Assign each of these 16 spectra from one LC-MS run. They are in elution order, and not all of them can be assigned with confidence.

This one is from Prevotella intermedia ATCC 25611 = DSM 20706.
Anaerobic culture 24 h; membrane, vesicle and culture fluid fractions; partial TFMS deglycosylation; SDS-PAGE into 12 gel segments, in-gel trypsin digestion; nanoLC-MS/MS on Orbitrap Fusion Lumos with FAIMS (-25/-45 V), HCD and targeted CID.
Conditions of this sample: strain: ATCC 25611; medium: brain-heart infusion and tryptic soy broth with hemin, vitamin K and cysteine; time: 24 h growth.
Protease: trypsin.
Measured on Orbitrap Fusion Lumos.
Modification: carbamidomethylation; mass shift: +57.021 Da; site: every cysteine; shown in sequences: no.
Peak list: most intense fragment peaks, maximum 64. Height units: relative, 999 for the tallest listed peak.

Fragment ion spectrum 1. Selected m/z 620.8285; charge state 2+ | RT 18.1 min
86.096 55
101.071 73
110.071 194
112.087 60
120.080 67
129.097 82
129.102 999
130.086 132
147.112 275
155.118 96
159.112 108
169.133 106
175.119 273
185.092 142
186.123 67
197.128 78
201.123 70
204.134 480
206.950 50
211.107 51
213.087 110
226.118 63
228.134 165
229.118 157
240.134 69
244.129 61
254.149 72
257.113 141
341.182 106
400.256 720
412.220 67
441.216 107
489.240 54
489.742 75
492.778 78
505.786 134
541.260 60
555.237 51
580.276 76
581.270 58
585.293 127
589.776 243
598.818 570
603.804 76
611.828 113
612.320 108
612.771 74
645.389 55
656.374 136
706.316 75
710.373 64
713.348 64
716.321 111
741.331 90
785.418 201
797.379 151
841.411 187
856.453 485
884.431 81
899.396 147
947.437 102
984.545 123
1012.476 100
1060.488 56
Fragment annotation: 147.112: y1 | 204.134: y2 | 400.256: y4 | 656.374: y7 | 785.418: y8 | 856.453: y9 | 984.545: y10 | 492.778: y10(2+) | 257.113: b2 | 585.293: b5 | 713.348: b7 | 841.411: b8 | 129.102: y1-H2O | 130.086: y1-NH3 | 186.123: y2-H2O | 229.118: a2 | 611.828: precursor-H2O(2+) | 612.320: precursor-NH3(2+) | 254.149: internal PVG | 101.071: Q immonium
Top candidate: [Delta:H(2)C(2)]-TEKAEGAQPVGK
Match probability: 75%
Alternatives: something unlisted, 25%
Measured neutral mass: 1239.642 Da

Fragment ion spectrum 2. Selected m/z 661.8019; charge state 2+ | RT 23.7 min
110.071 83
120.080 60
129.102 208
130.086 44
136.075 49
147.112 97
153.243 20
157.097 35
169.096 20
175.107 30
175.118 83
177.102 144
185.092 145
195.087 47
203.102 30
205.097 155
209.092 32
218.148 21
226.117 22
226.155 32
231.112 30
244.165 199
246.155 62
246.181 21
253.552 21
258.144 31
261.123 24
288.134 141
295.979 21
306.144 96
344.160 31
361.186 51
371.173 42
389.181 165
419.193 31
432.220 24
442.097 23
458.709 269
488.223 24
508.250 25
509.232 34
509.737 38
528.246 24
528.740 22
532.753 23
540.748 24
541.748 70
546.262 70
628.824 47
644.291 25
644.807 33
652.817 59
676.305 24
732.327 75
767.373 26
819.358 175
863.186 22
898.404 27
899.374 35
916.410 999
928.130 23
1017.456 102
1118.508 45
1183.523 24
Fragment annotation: 175.118: y1 | 246.155: y2 | 432.220: y4 | 546.262: y5 | 732.327: y7 | 819.358: y8 | 916.410: y9 | 458.709: y9(2+) | 1017.456: y10 | 509.232: y10(2+) | 1118.508: y11 | 205.097: b2 | 306.144: b3 | 528.246: y5-H2O | 898.404: y9-H2O | 288.134: b3-H2O | 389.181: b4-H2O | 177.102: a2 | 157.097: internal PS-CO | 175.107: internal TT-CO | 185.092: internal PS | 203.102: internal TT | 120.080: F immonium | 509.737: y10(2+) iso1
Top candidate: GFTTPSGENGEAR
Match probability: 99%
Alternatives: none found
Theoretical neutral mass: 1321.5899 Da
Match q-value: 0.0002
Protein: Alanine--tRNA ligase (alaS, A0AAD1BIR5)
Species: Prevotella intermedia
Measured neutral mass: 1321.589 Da
Residues the ladder does not order: G1-F2, G7-E8, G10-E11

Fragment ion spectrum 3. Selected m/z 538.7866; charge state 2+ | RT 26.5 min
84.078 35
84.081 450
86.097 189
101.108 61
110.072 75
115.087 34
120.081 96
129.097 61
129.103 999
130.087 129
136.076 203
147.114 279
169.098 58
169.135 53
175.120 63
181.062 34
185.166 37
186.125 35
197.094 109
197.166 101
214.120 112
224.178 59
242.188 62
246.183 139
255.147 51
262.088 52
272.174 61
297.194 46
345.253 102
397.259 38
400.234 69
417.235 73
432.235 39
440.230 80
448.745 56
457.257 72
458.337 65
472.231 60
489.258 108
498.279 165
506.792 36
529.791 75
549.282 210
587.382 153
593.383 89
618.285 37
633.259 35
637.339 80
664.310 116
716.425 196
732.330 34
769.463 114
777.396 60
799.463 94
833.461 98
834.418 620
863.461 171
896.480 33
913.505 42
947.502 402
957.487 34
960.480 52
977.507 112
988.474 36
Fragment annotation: 147.114: y1 | 246.183: y2 | 345.253: y3 | 458.337: y4 | 587.382: y5 | 716.425: y6 | 863.461: y7 | 432.235: y7(2+) | 977.507: y8 | 489.258: y8(2+) | 214.120: b2 | 732.330: b6 | 129.103: y1-H2O | 130.087: y1-NH3 | 799.463: y7-CH4SO | 400.234: y7-CH4SO(2+) | 913.505: y8-CH4SO | 960.480: y8-NH3 | 457.257: y8-CH4SO(2+) | 197.094: b2-NH3 | 186.125: a2 | 506.792: precursor-CH4SO(2+) | 529.791: precursor-H2O(2+) | 84.081: K-NH3 immonium | 86.097: L/I immonium | 101.108: K immonium
Top candidate: VNM[Oxidation]EEIVVK
Match probability: 99%
Alternatives: none found
Theoretical neutral mass: 1075.5583 Da
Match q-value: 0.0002
Measured neutral mass: 1075.559 Da
Residues the ladder does not order: none

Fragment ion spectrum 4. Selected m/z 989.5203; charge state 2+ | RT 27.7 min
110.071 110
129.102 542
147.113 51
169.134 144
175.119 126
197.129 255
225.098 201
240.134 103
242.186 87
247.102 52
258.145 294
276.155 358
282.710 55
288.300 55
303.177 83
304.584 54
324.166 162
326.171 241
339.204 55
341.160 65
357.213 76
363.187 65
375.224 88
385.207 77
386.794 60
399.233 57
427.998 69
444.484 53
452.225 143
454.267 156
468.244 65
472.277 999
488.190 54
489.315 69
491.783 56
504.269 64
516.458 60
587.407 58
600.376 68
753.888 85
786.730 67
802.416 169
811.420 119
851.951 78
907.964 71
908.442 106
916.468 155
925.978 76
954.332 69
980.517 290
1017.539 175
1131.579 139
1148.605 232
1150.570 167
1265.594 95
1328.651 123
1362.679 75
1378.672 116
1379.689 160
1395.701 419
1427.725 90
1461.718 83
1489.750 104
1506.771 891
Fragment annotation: 147.113: y1 | 276.155: y2 | 375.224: y3 | 472.277: y4 | 600.376: y5 | 811.420: y13(2+) | 242.186: b2 | 357.213: b3 | 1017.539: b8 | 1131.579: b9 | 1378.672: b11 | 1506.771: b12 | 753.888: b12(2+) | 802.416: b13(2+) | 851.951: b14(2+) | 916.468: b15(2+) | 129.102: y1-H2O | 258.145: y2-H2O | 454.267: y4-H2O | 1362.679: y11-NH3 | 339.204: b3-H2O | 1489.750: b12-NH3 | 907.964: b15-NH3(2+) | 980.517: precursor-H2O(2+) | 169.134: internal PV-CO | 197.129: internal PV | 326.171: internal PVE
Top candidate: LKDLEFRDNW[Trp->Kynurenin]GKPVEK
Match probability: 85%
Alternatives: something unlisted, 15%
Theoretical neutral mass: 1977.0320 Da
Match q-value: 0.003
Measured neutral mass: 1977.026 Da
Residues the ladder does not order: L1-K2, L4-D8, W10-G11

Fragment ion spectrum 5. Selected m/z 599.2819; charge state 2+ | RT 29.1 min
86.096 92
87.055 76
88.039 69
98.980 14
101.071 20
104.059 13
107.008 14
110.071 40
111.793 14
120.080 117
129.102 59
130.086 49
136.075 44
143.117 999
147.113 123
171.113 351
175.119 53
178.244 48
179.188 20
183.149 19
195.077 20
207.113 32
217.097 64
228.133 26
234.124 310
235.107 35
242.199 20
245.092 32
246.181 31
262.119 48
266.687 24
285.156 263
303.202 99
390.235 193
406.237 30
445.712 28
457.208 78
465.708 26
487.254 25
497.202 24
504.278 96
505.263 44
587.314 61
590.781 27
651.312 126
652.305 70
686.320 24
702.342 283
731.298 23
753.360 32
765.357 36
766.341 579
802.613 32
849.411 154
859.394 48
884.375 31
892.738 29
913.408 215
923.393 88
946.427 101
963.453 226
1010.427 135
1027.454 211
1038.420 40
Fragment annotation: 147.113: y1 | 246.181: y2 | 303.202: y3 | 390.235: y4 | 504.278: y5 | 651.312: y6 | 766.341: y7 | 913.408: y8 | 457.208: y8(2+) | 1027.454: y9 | 171.113: b2 | 285.156: b3 | 129.102: y1-H2O | 130.086: y1-NH3 | 487.254: y5-NH3 | 587.314: y6-CH4SO | 702.342: y7-CH4SO | 849.411: y8-CH4SO | 963.453: y9-CH4SO | 1010.427: y9-NH3 | 143.117: a2 | 228.133: internal IN | 234.124: internal NF-CO | 262.119: internal NF | 86.096: L/I immonium | 87.055: N immonium | 120.080: F immonium
Top candidate: GINFN[Deamidated]M[Oxidation]NSGVK
Match probability: 80%
Alternatives: GINFNM[Oxidation]N[Deamidated]SGVK, 15%
Measured neutral mass: 1196.549 Da

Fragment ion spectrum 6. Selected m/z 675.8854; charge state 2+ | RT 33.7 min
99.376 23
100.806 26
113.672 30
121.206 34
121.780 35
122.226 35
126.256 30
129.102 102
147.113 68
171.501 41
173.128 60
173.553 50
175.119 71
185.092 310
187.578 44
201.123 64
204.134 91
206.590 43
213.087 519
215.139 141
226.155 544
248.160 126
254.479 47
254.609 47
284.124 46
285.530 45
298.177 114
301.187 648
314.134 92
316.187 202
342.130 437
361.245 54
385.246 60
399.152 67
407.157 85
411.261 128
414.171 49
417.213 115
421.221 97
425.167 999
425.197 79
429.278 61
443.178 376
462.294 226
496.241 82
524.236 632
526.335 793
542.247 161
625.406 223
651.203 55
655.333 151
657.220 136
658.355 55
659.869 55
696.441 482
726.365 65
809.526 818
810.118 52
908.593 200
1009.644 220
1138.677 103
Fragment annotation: 147.113: y1 | 204.134: y2 | 301.187: y3 | 429.278: y4 | 526.335: y5 | 625.406: y6 | 696.441: y7 | 809.526: y8 | 908.593: y9 | 1009.644: y10 | 1138.677: y11 | 213.087: b2 | 342.130: b3 | 443.178: b4 | 542.247: b5 | 655.333: b6 | 726.365: b7 | 129.102: y1-H2O | 425.167: b4-H2O | 524.236: b5-H2O | 185.092: a2 | 314.134: a3 | 173.128: internal TV-CO | 201.123: internal TV | 226.155: internal PK | 385.246: internal TVIA
Top candidate: [Delta:H(2)C(2)]-DAETVIAVPKPGK
Match probability: 90%
Alternatives: none found
Theoretical neutral mass: 1349.7555 Da
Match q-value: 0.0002
Measured neutral mass: 1349.756 Da
Residues the ladder does not order: D1-A2

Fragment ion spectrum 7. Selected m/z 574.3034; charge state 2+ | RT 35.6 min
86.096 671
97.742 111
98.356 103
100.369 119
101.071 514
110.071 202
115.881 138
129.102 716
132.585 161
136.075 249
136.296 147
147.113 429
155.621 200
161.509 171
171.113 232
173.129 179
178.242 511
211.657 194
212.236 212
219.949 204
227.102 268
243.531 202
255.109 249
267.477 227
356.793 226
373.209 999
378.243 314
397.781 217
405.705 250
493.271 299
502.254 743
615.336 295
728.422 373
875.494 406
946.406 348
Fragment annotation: none
Top candidate: unknown
Measured neutral mass: 1146.592 Da

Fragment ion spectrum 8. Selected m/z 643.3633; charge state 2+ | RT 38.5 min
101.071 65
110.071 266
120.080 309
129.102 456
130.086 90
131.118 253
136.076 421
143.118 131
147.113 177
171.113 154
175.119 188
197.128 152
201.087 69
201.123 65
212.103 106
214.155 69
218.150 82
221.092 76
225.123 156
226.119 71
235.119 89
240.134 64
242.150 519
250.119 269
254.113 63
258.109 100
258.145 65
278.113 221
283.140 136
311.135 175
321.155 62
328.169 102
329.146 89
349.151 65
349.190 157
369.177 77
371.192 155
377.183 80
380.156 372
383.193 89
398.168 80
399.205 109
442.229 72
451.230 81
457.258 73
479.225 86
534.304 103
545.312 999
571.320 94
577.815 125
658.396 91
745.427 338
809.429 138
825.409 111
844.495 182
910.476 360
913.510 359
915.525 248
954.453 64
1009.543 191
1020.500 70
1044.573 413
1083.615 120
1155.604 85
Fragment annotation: 147.113: y1 | 218.150: y2 | 349.190: y3 | 545.312: y5 | 658.396: y6 | 745.427: y7 | 844.495: y8 | 915.525: y9 | 1044.573: y10 | 242.150: b2 | 371.192: b3 | 442.229: b4 | 129.102: y1-H2O | 130.086: y1-NH3 | 201.123: y2-NH3 | 1155.604: y11-NH3 | 577.815: y11-H2O(2+) | 225.123: b2-NH3 | 214.155: a2 | 240.134: internal AVS-H2O | 258.145: internal AVS | 311.135: internal QEA-H2O | 328.169: internal PVM | 329.146: internal QEA | 399.205: internal PVMA | 101.071: Q immonium
Top candidate: IQEAVSIPVMAK
Match probability: 99%
Alternatives: none found
Theoretical neutral mass: 1284.7112 Da
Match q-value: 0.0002
Protein: Pyridoxal 5'-phosphate synthase subunit PdxS (pdxS, A0A0S3UJQ7)
Species: Prevotella intermedia
Measured neutral mass: 1284.712 Da
Residues the ladder does not order: I1-Q2, P8-V9

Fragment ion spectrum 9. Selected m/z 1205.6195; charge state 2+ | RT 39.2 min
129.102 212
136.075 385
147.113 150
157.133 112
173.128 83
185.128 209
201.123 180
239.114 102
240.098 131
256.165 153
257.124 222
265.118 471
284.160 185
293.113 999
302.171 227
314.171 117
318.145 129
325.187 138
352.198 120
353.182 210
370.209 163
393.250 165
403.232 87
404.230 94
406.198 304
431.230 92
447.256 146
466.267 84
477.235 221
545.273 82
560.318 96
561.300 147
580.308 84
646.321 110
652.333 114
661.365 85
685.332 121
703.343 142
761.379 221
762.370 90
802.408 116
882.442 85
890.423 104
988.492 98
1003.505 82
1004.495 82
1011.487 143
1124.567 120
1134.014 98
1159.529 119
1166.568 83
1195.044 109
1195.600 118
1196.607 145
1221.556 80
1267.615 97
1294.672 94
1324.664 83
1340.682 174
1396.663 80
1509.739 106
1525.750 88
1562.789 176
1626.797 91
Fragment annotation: 147.113: y1 | 393.250: y3 | 1324.664: y11 | 1509.739: y13 | 201.123: b2 | 302.171: b3 | 129.102: y1-H2O | 882.442: y16-NH3(2+) | 284.160: b3-H2O | 173.128: a2 | 1196.607: precursor-H2O(2+)
Top candidate: SLTITGGGTLNAESQKN[Deamidated]CAIFVK
Match probability: 55%
Alternatives: SLTITGGGTLNAESQ[Deamidated]KNCAIFVK, 35%; something unlisted, 10%
Measured neutral mass: 2409.224 Da

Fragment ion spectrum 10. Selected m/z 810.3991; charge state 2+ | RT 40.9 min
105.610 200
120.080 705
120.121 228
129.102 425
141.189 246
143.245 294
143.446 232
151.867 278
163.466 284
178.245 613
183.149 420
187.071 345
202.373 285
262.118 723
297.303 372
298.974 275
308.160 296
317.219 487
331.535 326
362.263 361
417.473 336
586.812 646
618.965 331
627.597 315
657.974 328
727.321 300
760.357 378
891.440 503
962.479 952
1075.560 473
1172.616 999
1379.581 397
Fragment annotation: none
Top candidate: unidentified
Measured neutral mass: 1618.784 Da

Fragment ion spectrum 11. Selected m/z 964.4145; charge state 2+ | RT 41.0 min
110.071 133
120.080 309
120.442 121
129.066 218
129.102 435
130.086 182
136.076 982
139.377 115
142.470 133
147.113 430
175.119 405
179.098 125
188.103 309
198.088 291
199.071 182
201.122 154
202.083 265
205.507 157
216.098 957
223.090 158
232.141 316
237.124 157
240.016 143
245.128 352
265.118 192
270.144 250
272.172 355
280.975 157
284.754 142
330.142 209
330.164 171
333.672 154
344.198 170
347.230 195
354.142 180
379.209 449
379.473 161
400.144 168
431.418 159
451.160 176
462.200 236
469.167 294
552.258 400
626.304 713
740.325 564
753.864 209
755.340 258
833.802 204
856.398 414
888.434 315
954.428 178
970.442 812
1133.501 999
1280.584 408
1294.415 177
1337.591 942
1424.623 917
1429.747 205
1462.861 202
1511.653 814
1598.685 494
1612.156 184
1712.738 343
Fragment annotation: 175.119: y1 | 232.141: y2 | 379.209: y3 | 626.304: y5 | 755.340: y6 | 856.398: y7 | 970.442: y8 | 1133.501: y9 | 1337.591: y11 | 1424.623: y12 | 1511.653: y13 | 1598.685: y14 | 1712.738: y15 | 216.098: b2 | 330.142: b3 | 552.258: y4-NH3 | 198.088: b2-H2O | 199.071: b2-NH3 | 400.144: b4-NH3 | 188.103: a2 | 202.083: internal NS | 120.080: F immonium | 136.076: Y immonium
Top candidate: NTNSSSGFYNTEGW[Trp->Kynurenin]FGR
Match probability: 90%
Alternatives: none found
Theoretical neutral mass: 1926.8133 Da
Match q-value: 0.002
Protein: SusC/RagA family protein (CUB97_06180, A0A2M8M9J5)
Species: Prevotella intermedia
Measured neutral mass: 1926.814 Da
Residues the ladder does not order: N1-T2, G7-F8, G13-W14

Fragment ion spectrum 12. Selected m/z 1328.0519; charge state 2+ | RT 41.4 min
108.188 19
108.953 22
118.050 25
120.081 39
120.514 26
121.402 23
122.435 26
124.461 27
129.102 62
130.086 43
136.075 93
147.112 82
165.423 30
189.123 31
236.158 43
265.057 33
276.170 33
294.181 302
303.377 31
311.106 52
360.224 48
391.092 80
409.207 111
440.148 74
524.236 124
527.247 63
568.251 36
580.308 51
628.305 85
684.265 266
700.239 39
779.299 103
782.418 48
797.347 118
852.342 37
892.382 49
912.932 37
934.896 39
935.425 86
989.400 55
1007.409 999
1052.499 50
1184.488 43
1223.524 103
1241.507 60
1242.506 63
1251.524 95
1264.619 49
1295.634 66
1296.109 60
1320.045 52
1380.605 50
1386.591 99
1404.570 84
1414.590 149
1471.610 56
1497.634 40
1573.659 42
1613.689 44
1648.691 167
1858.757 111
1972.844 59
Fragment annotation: 147.112: y1 | 294.181: y2 | 409.207: y3 | 524.236: y4 | 684.265: y5 | 797.347: y6 | 1184.488: y10 | 1241.507: y11 | 1404.570: y12 | 1648.691: y14 | 628.305: b5 | 892.382: b7 | 1007.409: b8 | 1251.524: b10 | 1414.590: b11 | 1471.610: b12 | 1858.757: b16 | 129.102: y1-H2O | 130.086: y1-NH3 | 276.170: y2-H2O | 989.400: b8-H2O | 1386.591: a11 | 391.092: internal CDD | 120.081: F immonium | 136.075: Y immonium | 1242.506: y11 iso1
Top candidate: IDRNETM[Dioxidation]DPFYGTGNDICDDFK
Match probability: 85%
Alternatives: something unlisted, 15%
Theoretical neutral mass: 2654.0901 Da
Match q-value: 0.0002
Measured neutral mass: 2654.089 Da
Residues the ladder does not order: I1-E5, T6-M7, P9-F10, T13-D16

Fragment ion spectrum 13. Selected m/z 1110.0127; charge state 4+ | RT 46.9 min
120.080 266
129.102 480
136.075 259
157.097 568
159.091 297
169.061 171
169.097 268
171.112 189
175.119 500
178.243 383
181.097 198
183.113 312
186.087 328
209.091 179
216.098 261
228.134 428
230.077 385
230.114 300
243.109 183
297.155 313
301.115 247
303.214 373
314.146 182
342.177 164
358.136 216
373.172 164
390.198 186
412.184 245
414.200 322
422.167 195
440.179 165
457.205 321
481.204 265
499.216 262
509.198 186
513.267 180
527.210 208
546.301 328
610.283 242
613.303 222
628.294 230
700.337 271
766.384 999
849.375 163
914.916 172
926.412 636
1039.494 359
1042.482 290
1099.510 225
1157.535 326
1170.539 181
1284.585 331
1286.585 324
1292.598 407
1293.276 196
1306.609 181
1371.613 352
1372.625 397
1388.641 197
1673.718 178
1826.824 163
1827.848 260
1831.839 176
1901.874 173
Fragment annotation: 175.119: y1 | 303.214: y2 | 546.301: y4 | 766.384: y6 | 926.412: y7 | 1039.494: y8 | 1170.539: y9 | 1284.585: y10 | 1371.613: y11 | 157.097: b2 | 228.134: b3 | 342.177: b4 | 457.205: b5 | 1157.535: y20-H2O(2+) | 1388.641: y23-H2O(2+) | 440.179: b5-NH3 | 527.210: b6-NH3 | 1826.824: b33-H2O(2+) | 129.102: a2 | 186.087: internal AN | 216.098: internal SQ | 230.077: internal ND | 243.109: internal GAN | 301.115: internal AND | 314.146: internal QGQ | 358.136: internal GAND | 373.172: internal SPTS | 414.200: internal PTSQ | 513.267: internal PTSQV | 628.294: internal PTSQVD | 120.080: F immonium | 136.075: Y immonium | 159.091: W immonium | 1372.625: y11 iso1
Top candidate: VGANDSPTSQVDNDNKYWIAQGQAMFNLSNMLCGYNEKR as its M+1 isotope
Match probability: 80%
Alternatives: something unlisted, 20%
Measured neutral mass: 4436.022 Da (M+1 peak)

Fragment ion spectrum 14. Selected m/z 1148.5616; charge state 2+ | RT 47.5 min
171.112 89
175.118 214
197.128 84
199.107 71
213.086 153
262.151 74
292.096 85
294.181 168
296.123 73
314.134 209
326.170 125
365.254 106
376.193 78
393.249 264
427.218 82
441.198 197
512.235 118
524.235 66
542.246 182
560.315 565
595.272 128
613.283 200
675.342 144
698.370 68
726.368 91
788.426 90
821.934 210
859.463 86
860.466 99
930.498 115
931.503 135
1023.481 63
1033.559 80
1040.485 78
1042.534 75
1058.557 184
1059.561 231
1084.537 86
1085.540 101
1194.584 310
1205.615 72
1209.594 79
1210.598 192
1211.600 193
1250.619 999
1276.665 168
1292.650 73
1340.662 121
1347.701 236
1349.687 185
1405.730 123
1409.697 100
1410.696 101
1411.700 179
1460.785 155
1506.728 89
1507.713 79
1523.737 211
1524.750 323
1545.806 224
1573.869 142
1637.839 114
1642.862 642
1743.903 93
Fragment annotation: 175.118: y1 | 262.151: y2 | 171.112: b2 | 1409.697: b12 | 1523.737: b13 | 1410.696: b12 iso1 | 1524.750: b13 iso1
Top candidate: GIELKCSNELHQNKN[Deamidated]GNPSR
Match probability: 25%
Alternatives: GIELKCSNELHQNKNGNPSR as its M+1 isotope, 20%; something unlisted, 55%
Measured neutral mass: 2295.109 Da

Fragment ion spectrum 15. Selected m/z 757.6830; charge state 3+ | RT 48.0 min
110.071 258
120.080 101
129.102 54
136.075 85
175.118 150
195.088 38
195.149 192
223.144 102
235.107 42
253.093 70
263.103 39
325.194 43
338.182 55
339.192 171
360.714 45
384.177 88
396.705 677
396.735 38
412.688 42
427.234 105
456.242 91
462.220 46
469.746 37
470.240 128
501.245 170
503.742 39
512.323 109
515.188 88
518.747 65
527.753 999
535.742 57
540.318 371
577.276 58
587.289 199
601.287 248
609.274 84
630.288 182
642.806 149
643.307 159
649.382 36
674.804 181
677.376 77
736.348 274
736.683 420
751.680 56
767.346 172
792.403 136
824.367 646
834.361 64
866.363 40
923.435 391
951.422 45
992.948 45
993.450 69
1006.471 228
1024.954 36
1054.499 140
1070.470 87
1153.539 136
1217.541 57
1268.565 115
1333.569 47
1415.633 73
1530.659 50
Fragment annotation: none
Top candidate: no peptide assigned
Measured neutral mass: 2270.027 Da

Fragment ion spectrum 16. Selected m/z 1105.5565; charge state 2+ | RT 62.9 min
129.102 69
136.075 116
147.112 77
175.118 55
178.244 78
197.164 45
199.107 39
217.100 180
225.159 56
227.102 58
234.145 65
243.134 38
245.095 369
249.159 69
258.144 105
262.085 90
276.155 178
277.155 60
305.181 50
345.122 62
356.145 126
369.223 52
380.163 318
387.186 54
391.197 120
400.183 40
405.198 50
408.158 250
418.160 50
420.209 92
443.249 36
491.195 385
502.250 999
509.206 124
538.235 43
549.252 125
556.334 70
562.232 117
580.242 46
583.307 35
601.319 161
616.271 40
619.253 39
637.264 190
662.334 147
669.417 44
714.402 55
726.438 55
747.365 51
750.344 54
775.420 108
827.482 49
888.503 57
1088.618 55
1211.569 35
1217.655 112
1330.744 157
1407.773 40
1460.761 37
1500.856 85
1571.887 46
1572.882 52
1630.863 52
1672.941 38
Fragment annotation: 147.112: y1 | 276.155: y2 | 405.198: y3 | 502.250: y4 | 601.319: y5 | 714.402: y6 | 827.482: y7 | 1460.761: y13 | 1630.863: y15 | 245.095: b2 | 408.158: b3 | 509.206: b4 | 580.242: b5 | 637.264: b6 | 750.344: b7 | 1211.569: b11 | 129.102: y1-H2O | 258.144: y2-H2O | 387.186: y3-H2O | 583.307: y5-H2O | 491.195: b4-H2O | 562.232: b5-H2O | 619.253: b6-H2O | 217.100: a2 | 380.163: a3 | 199.107: internal PE-CO | 227.102: internal PE | 356.145: internal PEE | 400.183: internal NLGD | 136.075: Y immonium
Top candidate: [Delta:H(2)C(2)]-M[Oxidation]AYTAGLSFNLGDIIVPEEK
Match probability: 90%
Alternatives: none found
Theoretical neutral mass: 2209.0977 Da
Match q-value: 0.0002
Protein: DNA-directed RNA polymerase subunit beta' (rpoC, A0A2G9IHY2)
Species: Prevotella intermedia
Measured neutral mass: 2209.098 Da
Residues the ladder does not order: M1-A2, S8-L11, G12-D13